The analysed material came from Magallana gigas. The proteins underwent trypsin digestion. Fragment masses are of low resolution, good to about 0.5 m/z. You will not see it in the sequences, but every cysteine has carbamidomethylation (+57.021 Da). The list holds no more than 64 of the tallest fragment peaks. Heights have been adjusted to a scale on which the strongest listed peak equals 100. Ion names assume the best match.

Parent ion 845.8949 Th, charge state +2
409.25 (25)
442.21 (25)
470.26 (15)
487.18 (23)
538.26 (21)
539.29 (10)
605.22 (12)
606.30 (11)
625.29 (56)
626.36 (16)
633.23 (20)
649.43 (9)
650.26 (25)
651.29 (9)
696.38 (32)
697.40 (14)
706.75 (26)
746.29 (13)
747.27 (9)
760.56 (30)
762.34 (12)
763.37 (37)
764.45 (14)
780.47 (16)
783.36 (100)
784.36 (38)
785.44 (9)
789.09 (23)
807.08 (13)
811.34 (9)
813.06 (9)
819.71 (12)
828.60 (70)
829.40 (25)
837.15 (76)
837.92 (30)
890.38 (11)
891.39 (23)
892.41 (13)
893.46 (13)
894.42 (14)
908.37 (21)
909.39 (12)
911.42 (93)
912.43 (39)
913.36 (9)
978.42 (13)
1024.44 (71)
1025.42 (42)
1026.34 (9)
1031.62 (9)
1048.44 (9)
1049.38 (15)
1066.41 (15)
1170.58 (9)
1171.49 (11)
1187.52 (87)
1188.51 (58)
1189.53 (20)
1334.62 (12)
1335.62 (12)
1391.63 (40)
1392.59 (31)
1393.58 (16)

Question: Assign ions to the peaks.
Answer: 409.25 [y3] | 487.18 [b5-NH3] | 538.26 [y4] | 539.29 [y4 13C] | 625.29 [y5] | 626.36 [y5 13C] | 650.26 [b6-NH3] | 651.29 [b6-NH3 13C] | 696.38 [y6] | 697.40 [y6 13C] | 760.56 [y13 2+] | 762.34 [b7-H2O] | 763.37 [b7-NH3] | 764.45 [b7-NH3 13C] | 783.36 [y7] | 784.36 [y7 13C] | 789.09 [y14 2+] | 837.15 [prec-H2O 2+] | 890.38 [b8-H2O] | 891.39 [b8-NH3] | 892.41 [b8-NH3 13C] | 893.46 [y8-H2O] | 894.42 [y8-NH3] | 908.37 [b8] | 909.39 [b8 13C] | 911.42 [y8] | 912.43 [y8 13C] | 978.42 [b9-NH3] | 1024.44 [y9] | 1025.42 [y9 13C] | 1048.44 [b10-H2O] | 1049.38 [b10-NH3] | 1066.41 [b10] | 1170.58 [y10-NH3] | 1187.52 [y10] | 1188.51 [y10 13C] | 1334.62 [y11] | 1335.62 [y11 13C] | 1391.63 [y12] | 1392.59 [y12 13C]

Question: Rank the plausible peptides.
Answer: NGQGFYLQSASEYAR
Match confidence: confident, 99%

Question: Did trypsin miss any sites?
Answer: None were missed.

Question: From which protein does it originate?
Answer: Lethal(2) giant larvae-like protein 1 (CGI_10007347, K1PU46), residues 1443 to 1457; the same sequence is also encoded elsewhere (other genes: 2).

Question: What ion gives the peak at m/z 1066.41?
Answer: m/z 1066.41 corresponds to b10, i.e. the first 10 residues (NGQGFYLQSA), charge 1+.

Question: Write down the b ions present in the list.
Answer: b8 and b10.